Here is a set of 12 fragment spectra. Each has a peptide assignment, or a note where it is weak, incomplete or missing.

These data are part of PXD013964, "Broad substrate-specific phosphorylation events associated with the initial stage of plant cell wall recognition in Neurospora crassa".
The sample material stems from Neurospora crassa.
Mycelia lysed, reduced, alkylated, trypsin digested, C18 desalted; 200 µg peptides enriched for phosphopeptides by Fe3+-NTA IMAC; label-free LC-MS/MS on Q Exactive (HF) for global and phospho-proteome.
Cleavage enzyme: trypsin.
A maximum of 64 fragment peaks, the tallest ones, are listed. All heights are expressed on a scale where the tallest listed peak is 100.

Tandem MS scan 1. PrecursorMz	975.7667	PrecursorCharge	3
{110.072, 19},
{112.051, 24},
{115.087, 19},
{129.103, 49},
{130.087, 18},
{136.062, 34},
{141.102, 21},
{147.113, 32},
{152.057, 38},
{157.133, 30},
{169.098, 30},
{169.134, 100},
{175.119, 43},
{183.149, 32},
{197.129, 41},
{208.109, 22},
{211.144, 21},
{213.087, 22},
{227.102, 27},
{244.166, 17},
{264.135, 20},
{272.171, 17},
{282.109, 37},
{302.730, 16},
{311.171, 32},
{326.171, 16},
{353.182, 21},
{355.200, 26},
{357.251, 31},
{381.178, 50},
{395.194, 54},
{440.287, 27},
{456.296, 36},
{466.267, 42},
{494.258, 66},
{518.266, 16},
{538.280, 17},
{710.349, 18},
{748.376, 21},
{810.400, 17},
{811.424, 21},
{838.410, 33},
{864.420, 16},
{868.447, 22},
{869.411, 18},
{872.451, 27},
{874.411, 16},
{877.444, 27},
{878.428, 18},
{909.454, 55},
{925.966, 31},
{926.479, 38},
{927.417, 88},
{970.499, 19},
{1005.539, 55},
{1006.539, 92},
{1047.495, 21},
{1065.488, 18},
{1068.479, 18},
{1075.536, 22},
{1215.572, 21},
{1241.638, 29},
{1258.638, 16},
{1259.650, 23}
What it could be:
1. ALGTTHEQASS[Phospho]PAPVNNTWNTET[Phospho]PIK with an M+1 precursor	low
2. ALGTTHEQAS[Phospho]SPAPVNNTWNTET[Phospho]PIK with an M+1 precursor	very low
What each peak is under the best match: immonium H (110.072); y1-H2O (129.103); y1-NH3 (130.087); y1 (147.113); a2 (157.133); y3 (357.251); y4-H3PO4 (440.287); b7 (710.349); y13-H3PO4(2+) (748.376); b8 (838.410); b9 (909.454); y8-H3PO4 (970.499); y8 (1068.479)

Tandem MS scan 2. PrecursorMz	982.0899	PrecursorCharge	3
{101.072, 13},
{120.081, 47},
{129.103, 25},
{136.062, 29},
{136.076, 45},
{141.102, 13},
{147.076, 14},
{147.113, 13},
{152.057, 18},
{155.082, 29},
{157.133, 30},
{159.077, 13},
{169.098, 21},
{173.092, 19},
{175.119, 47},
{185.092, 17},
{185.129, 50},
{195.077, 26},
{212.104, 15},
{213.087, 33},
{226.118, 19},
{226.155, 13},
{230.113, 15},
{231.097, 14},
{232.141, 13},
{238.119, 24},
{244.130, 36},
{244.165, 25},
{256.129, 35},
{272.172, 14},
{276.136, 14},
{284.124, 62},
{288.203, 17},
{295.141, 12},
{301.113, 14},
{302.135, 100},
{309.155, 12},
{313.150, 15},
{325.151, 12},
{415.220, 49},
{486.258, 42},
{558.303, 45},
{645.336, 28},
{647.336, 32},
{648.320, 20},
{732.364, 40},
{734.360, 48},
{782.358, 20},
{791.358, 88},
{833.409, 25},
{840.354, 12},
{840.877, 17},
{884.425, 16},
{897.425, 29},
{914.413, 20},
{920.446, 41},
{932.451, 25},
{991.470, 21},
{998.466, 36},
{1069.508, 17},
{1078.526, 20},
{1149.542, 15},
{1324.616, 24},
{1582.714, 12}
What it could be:
1. FQDNAAGGSPASSVYS[Phospho]PGTATYSGGGPFGR with an M+1 precursor	very low
2. FQDNAAGGS[Phospho]PASSVYSPGTATYSGGGPFGR with an M+1 precursor	very low
3. FQDNAAGGSPASSVY[Phospho]SPGTATYSGGGPFGR with an M+1 precursor	very low
4. FQDNAAGGSPASS[Phospho]VYSPGTATYSGGGPFGR with an M+1 precursor	very low
What each peak is under the best match: immonium Q (101.072); immonium F (120.081); immonium Y (136.076); y1 (175.119); int. GGP (212.104); int. GTA (230.113); y2 (232.141); int. SPA-H2O (238.119); int. SPA (256.129); b2 (276.136); int. DNA (301.113); int. GSPA (313.150); y7 (647.336); y8 (734.360); y9 (897.425); y10 (998.466); y11 (1069.508); y14 (1324.616)

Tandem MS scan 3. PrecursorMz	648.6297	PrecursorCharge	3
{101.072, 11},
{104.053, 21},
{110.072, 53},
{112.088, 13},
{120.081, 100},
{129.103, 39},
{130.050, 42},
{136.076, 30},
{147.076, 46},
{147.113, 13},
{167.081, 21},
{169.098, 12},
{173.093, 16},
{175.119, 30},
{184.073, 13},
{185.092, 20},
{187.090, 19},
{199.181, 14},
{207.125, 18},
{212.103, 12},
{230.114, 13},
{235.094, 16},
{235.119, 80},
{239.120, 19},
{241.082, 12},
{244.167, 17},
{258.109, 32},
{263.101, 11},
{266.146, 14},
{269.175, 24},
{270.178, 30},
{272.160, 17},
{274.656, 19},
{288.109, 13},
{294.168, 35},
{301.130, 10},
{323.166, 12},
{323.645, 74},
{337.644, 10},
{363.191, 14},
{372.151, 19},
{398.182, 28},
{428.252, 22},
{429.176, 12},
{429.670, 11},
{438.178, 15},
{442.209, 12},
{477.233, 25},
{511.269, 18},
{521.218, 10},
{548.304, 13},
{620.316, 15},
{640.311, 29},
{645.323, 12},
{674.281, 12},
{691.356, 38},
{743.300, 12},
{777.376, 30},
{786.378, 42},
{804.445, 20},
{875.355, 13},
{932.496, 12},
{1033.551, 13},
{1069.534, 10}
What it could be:
1. RHS[Phospho]NVSNPSVPHYLEQ	fairly high
Molecular formula: C80H123N26O29P
Mass error: -0.7 ppm
Organism: Neurospora crassa
What each peak is: immonium Q (101.072); immonium H (110.072); immonium R-NH3 (112.088); y1-NH3 (130.050); immonium Y (136.076); y1 (147.076); b4-H3PO4(2+) (239.120); y2-H2O (258.109); b4(2+) (288.109); b2 (294.168); b5(2+) (337.644); b3-H3PO4 (363.191); b6-H2O(2+) (372.151); int. PHY (398.182); b7-H2O(2+) (429.176); b7-NH3(2+) (429.670); b7(2+) (438.178); b4-H3PO4 (477.233); int. PHYL (511.269); b9-H2O(2+) (521.218); int. PHYLE (640.311); b5 (674.281); b6-H2O (743.300); b7-H3PO4 (777.376); y6 (786.378); b7 (875.355); y9 (1069.534)

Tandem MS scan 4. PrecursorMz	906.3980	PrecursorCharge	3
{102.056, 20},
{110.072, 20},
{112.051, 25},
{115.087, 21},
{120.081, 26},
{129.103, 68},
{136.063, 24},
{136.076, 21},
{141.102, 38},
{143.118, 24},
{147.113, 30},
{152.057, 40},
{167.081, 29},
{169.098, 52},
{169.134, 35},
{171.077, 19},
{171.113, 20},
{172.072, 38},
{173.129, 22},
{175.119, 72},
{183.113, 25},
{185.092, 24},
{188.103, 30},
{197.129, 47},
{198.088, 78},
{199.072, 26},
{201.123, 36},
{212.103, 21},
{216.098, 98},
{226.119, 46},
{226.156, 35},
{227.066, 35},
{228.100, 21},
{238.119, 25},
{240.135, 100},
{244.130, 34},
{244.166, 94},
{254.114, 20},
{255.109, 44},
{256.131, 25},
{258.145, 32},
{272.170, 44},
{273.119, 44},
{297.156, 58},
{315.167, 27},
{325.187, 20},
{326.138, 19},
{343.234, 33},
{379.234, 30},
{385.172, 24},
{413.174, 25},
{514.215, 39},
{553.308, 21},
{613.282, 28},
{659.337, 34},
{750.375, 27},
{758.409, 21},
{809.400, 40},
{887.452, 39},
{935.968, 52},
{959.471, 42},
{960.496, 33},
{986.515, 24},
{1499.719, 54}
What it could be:
1. GNTLAS[Phospho]IASVPSNNPSS[Phospho]PTQSHFSR with an M+1 precursor	very low
2. GNTLASIASVPSNNPS[Phospho]S[Phospho]PTQSHFSR with an M+1 precursor	very low
3. GNTLAS[Phospho]IAS[Phospho]VPSNNPSSPTQSHFSR with an M+1 precursor	very low
4. GNTLASIAS[Phospho]VPSNNPSS[Phospho]PTQSHFSR with an M+1 precursor	very low
What each peak is under the best match: immonium H (110.072); immonium F (120.081); b2 (172.072); y1 (175.119); b3-H2O (255.109); b3 (273.119); y8 (959.471)

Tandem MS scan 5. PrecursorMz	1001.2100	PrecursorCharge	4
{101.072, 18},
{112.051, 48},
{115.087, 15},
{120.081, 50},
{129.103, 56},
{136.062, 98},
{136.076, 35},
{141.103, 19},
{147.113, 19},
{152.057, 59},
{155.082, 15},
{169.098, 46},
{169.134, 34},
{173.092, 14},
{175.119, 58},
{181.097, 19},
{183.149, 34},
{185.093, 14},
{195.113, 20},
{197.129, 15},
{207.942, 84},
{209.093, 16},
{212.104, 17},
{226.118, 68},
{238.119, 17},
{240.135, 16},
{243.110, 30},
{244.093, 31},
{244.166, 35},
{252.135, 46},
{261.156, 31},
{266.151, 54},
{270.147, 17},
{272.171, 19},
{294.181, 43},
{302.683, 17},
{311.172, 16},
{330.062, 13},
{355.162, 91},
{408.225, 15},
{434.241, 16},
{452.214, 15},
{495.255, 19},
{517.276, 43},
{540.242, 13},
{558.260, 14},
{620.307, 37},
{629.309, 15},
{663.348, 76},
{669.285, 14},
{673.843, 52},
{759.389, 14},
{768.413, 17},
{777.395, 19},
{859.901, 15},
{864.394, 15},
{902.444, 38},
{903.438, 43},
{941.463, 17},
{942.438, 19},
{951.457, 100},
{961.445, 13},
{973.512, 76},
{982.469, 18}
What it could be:
1. SNQN[Deamidated]LNAGVT[Phospho]PAADADQPQEPPAPATPIT[Phospho]PVNPASFNK with an M+1 precursor	very low
2. SN[Deamidated]QNLNAGVT[Phospho]PAADADQPQEPPAPATPIT[Phospho]PVNPASFNK with an M+1 precursor	very low
3. SNQNLNAGVT[Phospho]PAADADQPQEPPAPATPIT[Phospho]PVNPASFNK with an M+2 precursor	very low
4. SNQNLNAGVT[Phospho]PAADADQPQEPPAPAT[Phospho]PITPVNPASFNK with an M+2 precursor	very low
What each peak is under the best match: immonium Q (101.072); immonium F (120.081); y1-H2O (129.103); y1 (147.113); y2 (261.156); y3 (408.225); y4 (495.255); b5-H2O (540.242); y6 (663.348); y15-H3PO4(2+) (768.413); y7 (777.395); y18-NH3(2+) (941.463); y9 (973.512); b10-H3PO4 (982.469)

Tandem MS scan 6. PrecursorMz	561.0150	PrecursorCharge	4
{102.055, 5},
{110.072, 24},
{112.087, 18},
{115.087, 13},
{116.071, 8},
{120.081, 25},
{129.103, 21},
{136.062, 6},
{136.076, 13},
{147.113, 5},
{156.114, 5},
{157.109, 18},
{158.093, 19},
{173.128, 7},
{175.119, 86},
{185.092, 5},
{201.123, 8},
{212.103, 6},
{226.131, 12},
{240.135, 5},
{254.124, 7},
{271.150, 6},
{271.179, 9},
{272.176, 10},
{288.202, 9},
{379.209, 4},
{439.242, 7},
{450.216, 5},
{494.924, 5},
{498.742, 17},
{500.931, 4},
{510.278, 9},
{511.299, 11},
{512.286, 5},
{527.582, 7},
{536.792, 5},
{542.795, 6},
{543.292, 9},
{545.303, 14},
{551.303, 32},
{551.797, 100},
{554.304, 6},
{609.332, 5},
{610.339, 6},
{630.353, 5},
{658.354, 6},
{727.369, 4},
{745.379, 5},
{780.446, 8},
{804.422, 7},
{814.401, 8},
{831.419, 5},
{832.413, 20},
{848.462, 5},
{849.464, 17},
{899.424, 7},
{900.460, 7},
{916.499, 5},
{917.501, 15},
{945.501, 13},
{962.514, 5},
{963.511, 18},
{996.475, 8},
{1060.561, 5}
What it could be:
1. LQHPSAAS[Phospho]TSALPSEEHELR with an M+1 precursor	very low
2. LQHPSAASTS[Phospho]ALPSEEHELR with an M+1 precursor	very low
3. LQHPSAAST[Phospho]SALPSEEHELR with an M+1 precursor	very low
4. LQHPS[Phospho]AASTSALPSEEHELR with an M+1 precursor	very low
Organism: Neurospora crassa
What each peak is under the best match: immonium E (102.055); immonium H (110.072); immonium R-NH3 (112.087); y1-H2O (157.109); y1-NH3 (158.093); y1 (175.119); y2-NH3 (271.179); y2 (288.202); b3 (379.209); y7(2+) (450.216); y8(2+) (498.742); y4 (554.304); y7 (899.424); y8 (996.475)

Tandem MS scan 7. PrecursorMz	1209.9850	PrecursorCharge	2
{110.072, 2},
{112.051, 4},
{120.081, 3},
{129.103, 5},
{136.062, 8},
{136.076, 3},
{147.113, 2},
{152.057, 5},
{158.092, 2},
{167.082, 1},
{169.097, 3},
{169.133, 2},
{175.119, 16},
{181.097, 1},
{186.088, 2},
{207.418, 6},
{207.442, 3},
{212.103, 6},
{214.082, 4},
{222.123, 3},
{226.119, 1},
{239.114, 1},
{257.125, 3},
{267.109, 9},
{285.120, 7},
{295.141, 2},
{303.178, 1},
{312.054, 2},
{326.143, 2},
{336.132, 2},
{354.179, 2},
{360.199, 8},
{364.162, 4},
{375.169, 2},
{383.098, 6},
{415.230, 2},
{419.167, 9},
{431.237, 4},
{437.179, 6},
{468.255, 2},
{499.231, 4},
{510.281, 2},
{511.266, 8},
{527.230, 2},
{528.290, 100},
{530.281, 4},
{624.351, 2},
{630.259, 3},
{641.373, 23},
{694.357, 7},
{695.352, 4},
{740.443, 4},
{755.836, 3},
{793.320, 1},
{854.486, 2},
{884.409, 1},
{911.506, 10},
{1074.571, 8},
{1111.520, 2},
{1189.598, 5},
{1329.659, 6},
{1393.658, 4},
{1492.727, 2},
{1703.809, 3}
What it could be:
1. SS[Phospho]GAST[Phospho]PNYGM[Oxidation]DYGNVLPAGQR with an M+1 precursor	low
2. S[Phospho]SGAST[Phospho]PNYGM[Oxidation]DYGNVLPAGQR with an M+1 precursor	very low
3. SS[Phospho]GAS[Phospho]TPNYGM[Oxidation]DYGNVLPAGQR with an M+1 precursor	very low
4. S[Phospho]SGAS[Phospho]TPNYGM[Oxidation]DYGNVLPAGQR with an M+1 precursor	very low
Organism: Neurospora crassa
What each peak is under the best match: immonium Y (136.076); y1-NH3 (158.092); int. PA (169.097); y1 (175.119); int. GQ (186.088); int. PN (212.103); b3-H3PO4 (214.082); int. PAG (226.119); int. AGQ (257.125); b4-H3PO4 (285.120); y2 (303.178); int. PAGQ (354.179); y3 (360.199); int. PNY (375.169); b4 (383.098); y4 (431.237); y5-NH3 (511.266); y5 (528.290); y6-NH3 (624.351); y6 (641.373); y7 (740.443); y8 (854.486); y16(2+) (884.409); y9 (911.506); y10 (1074.571); y11 (1189.598); y13-CH4SO (1329.659); y13 (1393.658); y14-CH4SO (1492.727); y16-CH4SO (1703.809)

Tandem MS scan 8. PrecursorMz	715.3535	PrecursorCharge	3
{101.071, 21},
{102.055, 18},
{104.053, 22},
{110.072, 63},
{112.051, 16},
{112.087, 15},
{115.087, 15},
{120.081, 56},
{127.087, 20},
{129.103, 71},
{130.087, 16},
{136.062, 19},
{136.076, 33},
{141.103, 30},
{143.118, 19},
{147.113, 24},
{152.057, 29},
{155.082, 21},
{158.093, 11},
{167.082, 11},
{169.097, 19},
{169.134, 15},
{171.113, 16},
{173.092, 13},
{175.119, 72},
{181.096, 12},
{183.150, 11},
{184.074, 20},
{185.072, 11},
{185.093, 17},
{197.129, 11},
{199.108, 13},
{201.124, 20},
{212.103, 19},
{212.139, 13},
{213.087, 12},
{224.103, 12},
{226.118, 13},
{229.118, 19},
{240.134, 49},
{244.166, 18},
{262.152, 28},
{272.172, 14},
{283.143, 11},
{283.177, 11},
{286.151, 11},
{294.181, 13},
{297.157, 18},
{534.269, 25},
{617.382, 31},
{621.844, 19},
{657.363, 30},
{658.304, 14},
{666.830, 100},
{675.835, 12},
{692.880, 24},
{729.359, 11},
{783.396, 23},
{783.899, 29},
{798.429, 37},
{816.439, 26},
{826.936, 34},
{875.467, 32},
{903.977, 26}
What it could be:
1. S[Phospho]VAGPGPNAAAQAAVTAAMRPR	fairly high
Molecular formula: C86H147N30O30PS
Mass error: +1.4 ppm
Organism: Neurospora crassa
What each peak is: immonium Q (101.071); immonium M (104.053); immonium R-NH3 (112.087); y1-NH3 (158.093); b2-H3PO4 (169.097); y1 (175.119); int. GPG (212.103); int. AGP (226.118); b3-H3PO4 (240.134); y2 (272.172); int. PNA (283.143); b4-H3PO4 (297.157); y12(2+) (621.844); y13(2+) (657.363); y14(2+) (692.880); y16(2+) (798.429); y17(2+) (826.936); y18(2+) (875.467); y19(2+) (903.977)

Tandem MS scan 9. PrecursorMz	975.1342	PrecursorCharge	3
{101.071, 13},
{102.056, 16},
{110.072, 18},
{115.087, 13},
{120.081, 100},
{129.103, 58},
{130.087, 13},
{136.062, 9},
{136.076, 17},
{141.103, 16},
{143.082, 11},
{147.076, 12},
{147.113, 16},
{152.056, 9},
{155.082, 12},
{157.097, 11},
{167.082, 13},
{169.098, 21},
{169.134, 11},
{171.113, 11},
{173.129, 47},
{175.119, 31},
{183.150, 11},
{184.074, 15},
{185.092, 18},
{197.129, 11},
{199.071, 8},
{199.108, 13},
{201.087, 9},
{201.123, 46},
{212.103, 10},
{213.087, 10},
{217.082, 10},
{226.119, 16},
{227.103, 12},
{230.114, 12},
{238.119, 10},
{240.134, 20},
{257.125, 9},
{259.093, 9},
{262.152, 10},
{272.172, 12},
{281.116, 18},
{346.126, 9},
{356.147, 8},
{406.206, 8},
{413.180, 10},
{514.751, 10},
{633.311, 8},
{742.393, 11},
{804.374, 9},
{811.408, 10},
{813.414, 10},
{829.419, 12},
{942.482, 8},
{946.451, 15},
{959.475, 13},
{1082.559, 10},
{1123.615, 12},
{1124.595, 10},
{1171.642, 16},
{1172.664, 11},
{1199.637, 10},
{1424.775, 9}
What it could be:
1. ERGNTLASIASVPSNNPSS[Phospho]PTQSHFSR with an M+2 precursor	fairly high
Molecular formula: C118H190N39O46P
Organism: Neurospora crassa
What each peak is: immonium Q (101.071); a1 (102.056); immonium H (110.072); immonium F (120.081); y1 (175.119); y2 (262.152); b8-H2O(2+) (406.206); int. PSNN (413.180); y9-H3PO4(2+) (514.751); y5 (633.311); b7 (742.393); b8-H2O (811.408); b8 (829.419); y8 (959.475); b11-H2O (1082.559); a12 (1171.642); b12 (1199.637)

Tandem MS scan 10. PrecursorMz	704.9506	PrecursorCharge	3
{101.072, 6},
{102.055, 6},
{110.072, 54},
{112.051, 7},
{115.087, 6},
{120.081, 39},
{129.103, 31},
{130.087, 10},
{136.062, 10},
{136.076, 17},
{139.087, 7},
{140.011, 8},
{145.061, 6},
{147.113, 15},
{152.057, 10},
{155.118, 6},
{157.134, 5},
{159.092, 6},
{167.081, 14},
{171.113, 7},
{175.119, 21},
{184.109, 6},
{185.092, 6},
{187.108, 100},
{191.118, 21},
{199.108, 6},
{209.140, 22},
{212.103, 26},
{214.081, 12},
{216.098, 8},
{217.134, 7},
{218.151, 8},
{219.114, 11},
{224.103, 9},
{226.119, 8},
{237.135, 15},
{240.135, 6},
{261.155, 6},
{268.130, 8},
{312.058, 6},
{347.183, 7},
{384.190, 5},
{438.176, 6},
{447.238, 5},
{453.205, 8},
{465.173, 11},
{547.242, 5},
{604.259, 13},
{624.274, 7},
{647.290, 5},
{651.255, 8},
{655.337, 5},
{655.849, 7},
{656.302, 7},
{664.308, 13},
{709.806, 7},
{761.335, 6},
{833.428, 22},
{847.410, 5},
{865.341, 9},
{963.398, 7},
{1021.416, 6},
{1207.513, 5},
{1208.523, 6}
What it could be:
1. SGS[Phospho]PTGGAPNPFSDHNEGHPA	medium
What each peak is: immonium E (102.055); immonium H (110.072); immonium F (120.081); b2 (145.061); y2 (187.108); b3-H3PO4 (214.081); int. TGG (216.098); int. GAP (226.119); b3 (312.058); int. PTGGA (384.190); int. HNEG (438.176); y11(2+) (604.259); y6 (624.274); y13(2+) (709.806); y7 (761.335); y9 (963.398); y11 (1207.513); y11 M+1 (1208.523)

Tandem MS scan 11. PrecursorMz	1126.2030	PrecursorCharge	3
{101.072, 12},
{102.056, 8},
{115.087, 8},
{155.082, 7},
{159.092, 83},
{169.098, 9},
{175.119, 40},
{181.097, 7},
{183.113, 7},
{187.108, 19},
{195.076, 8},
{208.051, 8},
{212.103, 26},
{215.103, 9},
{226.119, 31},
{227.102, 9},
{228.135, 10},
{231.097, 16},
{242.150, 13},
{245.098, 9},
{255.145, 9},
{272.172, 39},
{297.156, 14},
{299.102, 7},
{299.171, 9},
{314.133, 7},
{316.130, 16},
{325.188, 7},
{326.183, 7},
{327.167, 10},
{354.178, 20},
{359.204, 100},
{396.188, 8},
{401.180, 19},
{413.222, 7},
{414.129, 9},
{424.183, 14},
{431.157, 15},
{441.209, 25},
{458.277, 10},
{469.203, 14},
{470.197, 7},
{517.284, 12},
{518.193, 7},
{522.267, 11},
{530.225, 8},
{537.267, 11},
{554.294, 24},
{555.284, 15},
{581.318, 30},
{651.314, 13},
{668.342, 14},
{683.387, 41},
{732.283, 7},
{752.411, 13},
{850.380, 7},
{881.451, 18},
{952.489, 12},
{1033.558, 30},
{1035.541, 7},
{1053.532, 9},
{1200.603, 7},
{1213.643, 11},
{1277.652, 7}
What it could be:
1. SGSLNINPNPAGPGAAPTMIAS[Phospho]PM[Oxidation]PGGQLPATHR with an M+1 precursor	low
2. S[Phospho]GSLNINPNPAGPGAAPTMIASPM[Oxidation]PGGQLPATHR with an M+1 precursor	very low
What each peak is under the best match: immonium Q (101.072); y1 (175.119); int. GPG (212.103); int. PAG (226.119); int. PGAA (297.156); int. GQL (299.171); int. INP (325.188); b4-H2O (327.167); y3 (413.222); b5-H2O (441.209); y10(2+) (517.284); b6-H2O (554.294); b6-NH3 (555.284); y5 (581.318); b7-H2O (668.342); y10 (1033.558); y12-CH4SO (1213.643); y12 (1277.652)

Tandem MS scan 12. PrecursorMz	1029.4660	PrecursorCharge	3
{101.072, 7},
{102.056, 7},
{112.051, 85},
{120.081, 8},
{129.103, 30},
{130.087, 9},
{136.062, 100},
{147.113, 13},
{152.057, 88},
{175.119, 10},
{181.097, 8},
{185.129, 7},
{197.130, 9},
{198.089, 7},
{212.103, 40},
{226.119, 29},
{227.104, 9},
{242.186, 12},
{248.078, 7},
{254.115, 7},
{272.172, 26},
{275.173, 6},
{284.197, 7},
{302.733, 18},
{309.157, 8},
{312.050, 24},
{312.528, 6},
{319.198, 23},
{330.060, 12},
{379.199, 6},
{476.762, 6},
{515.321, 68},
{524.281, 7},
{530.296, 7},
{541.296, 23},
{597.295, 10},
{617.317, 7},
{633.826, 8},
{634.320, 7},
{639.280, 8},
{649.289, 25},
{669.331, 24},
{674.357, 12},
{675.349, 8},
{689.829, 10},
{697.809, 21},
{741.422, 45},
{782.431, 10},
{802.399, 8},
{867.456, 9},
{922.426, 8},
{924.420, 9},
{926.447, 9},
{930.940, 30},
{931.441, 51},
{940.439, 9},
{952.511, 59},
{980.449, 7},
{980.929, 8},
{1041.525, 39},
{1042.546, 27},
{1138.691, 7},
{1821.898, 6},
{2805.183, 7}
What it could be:
1. RGQQAAAVS[Phospho]ASASASGSAT[Phospho]PQPAAQGSGPTGAK with an M+1 precursor	very low
2. RGQQAAAVSAS[Phospho]ASASGSAT[Phospho]PQPAAQGSGPTGAK with an M+1 precursor	very low
3. RGQQAAAVSASAS[Phospho]ASGSAT[Phospho]PQPAAQGSGPTGAK with an M+1 precursor	very low
4. RGQQAAAVSASASAS[Phospho]GSAT[Phospho]PQPAAQGSGPTGAK with an M+1 precursor	very low
What each peak is under the best match: immonium Q (101.072); y1-H2O (129.103); y1-NH3 (130.087); y1 (147.113); y3 (275.173); y6 (530.296); y7 (617.317); y14(2+) (633.826); y8 (674.357); y15-H3PO4(2+) (675.349); b8 (782.431); y9 (802.399); y22-H2O(2+) (980.929); y12 (1041.525)